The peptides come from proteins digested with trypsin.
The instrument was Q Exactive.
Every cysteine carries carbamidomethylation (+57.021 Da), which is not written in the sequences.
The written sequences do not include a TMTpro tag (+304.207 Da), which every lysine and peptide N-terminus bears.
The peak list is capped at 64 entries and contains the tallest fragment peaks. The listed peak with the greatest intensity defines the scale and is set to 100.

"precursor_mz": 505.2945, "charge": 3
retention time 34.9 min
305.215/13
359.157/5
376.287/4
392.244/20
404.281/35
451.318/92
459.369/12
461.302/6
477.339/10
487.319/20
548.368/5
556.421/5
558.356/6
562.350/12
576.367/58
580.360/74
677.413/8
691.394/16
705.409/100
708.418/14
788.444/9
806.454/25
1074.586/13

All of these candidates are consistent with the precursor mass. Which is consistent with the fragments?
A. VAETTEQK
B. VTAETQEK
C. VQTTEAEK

B.

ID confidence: firm, 99%
What each peak is:
- cleaved tag, 305.215
- internal-ETQ, 359.157
- a1, 376.287
- b1, 404.281
- y1, 451.318
- a2, 477.339
- b2-H2O, 487.319
- a3, 548.368
- b3-H2O, 558.356
- y2-H2O, 562.350
- b3, 576.367
- y2, 580.360
- a4, 677.413
- y3-NH3, 691.394
- b4, 705.409
- y3, 708.418
- b5-H2O, 788.444
- b5, 806.454